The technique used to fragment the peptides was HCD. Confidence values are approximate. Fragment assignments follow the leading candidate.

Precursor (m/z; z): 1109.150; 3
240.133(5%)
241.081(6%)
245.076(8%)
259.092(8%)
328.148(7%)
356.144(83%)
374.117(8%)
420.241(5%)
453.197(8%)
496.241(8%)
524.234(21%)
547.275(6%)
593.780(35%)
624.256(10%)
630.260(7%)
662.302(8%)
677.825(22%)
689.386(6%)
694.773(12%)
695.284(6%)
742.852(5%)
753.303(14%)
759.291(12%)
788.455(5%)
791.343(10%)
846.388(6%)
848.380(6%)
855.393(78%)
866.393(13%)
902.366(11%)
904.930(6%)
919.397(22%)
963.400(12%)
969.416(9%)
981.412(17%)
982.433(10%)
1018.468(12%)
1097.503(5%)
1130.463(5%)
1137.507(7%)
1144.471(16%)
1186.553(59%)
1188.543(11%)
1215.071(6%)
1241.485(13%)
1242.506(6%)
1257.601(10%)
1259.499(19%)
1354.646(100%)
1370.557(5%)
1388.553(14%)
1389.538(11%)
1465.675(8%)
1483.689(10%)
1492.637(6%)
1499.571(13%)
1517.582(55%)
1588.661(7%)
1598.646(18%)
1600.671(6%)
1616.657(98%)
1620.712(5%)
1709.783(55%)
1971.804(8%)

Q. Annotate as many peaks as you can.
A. 547.275 [y5]; 662.302 [y6]; 791.343 [y7]; 919.397 [y8]; 1018.468 [y9]; 1186.553 [y11]; 593.780 [y11 2+]; 1257.601 [y12]; 1354.646 [y13]; 677.825 [y13 2+]; 1483.689 [y14]; 1709.783 [y16]; 855.393 [y16 2+]; 904.930 [y17 2+]; 624.256 [b5]; 753.303 [b6]; 866.393 [b7]; 981.412 [b8]; 1144.471 [b9]; 1259.499 [b10]; 630.260 [b10 2+]; 1388.553 [b11]; 694.773 [b11 2+]; 1517.582 [b12]; 759.291 [b12 2+]; 1616.657 [b13]; 1971.804 [b16]; 902.366 [y8-NH3]; 1465.675 [y14-H2O]; 846.388 [y16-H2O 2+]; 848.380 [b7-H2O]; 963.400 [b8-H2O]; 1241.485 [b10-H2O]; 1370.557 [b11-H2O]; 1499.571 [b12-H2O]; 1598.646 [b13-H2O]; 1588.661 [a13]; 240.133 [internal-APA]; 241.081 [internal-EE-H2O]; 245.076 [internal-DE]; 259.092 [internal-EE]; 356.144 [internal-PEE]; 374.117 [internal-DEE]; 453.197 [internal-PEEP]; 524.234 [internal-PEEPA]

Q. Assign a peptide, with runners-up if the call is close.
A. ELDEHELDYDEEVPEEPAPAVQEDEAEKA
Match probability: 0.99

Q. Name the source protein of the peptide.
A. Zinc finger CCCH domain-containing protein 18 (ZC3H18, Q86VM9), residues 122 to 150.

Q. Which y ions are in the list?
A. y5, y6, y7, y8, y9, y11, y12, y13, y14, y16 and y17.